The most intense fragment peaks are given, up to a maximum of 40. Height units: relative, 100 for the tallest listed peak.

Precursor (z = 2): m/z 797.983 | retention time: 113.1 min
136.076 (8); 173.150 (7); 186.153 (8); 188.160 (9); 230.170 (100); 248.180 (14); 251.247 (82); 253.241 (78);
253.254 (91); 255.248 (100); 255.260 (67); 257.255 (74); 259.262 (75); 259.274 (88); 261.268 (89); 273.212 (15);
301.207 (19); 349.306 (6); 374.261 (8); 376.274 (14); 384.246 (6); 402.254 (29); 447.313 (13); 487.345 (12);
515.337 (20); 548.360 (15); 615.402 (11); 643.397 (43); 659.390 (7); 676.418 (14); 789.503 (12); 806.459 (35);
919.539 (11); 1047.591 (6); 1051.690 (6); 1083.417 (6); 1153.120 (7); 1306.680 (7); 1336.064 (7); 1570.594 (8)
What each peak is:
y1 +K(tmt) 376.274
y2 +A 447.313
y3 +T 548.360
y4 +Q 676.418
y5 +L 789.503
b1 +(tmt)-A 301.207
b2 +T 402.254
b3 +L 515.337
b4 +Q 643.397
b5 +Y 806.459
b6 +L 919.539
y4-NH3 659.390
b2-H2O 384.246
a1 273.212
a2 374.261
a3 487.345
a4 615.402
immonium Y 136.076
tag ion 230.170
First choice: (tmt)-ATLQYLQTAK(tmt) [99%]
Intensity explained: 32%
Bonds covered: 9 of 9
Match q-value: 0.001

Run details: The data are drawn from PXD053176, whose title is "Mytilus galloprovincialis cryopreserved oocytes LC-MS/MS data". organism=Mytilus galloprovincialis. Sample conditions: material: oocytes; multiplexed conditions: seawater control, DMSO 1.5 M, ethylene glycol 1.5 M, each cryoprotectant with flash freezing or monitored slow freezing; fraction: 7. Proteolysis: trypsin. Data were collected on LTQ Orbitrap Elite.